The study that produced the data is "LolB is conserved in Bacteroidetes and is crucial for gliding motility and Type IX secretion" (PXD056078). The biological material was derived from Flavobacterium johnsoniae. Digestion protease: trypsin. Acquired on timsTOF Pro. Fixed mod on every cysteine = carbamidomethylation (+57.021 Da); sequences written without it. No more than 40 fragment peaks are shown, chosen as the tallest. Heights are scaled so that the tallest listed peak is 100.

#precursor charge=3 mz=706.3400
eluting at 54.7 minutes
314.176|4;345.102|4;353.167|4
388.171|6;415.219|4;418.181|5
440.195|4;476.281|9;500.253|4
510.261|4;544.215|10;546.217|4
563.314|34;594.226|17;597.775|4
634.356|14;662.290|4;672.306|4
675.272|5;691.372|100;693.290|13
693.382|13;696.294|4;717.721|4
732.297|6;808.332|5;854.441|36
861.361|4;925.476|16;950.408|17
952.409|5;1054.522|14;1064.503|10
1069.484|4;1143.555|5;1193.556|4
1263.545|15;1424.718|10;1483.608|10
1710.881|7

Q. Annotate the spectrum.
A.
476.281  y4
563.314  y5 +S
634.356  y6 +A
691.372  y7 +G
854.441  y8 +Y
925.476  y9 +A
1054.522  y10 +E
1424.718  y13 +WAL
594.226  b5
693.290  b6 +V
950.408  b8 +WA
675.272  b6-H2O
861.361  b7-H2O
500.253  int(WALE)

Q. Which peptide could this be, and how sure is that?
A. FGEMEVWALEAYGASSTLR
Confidence in the match: very high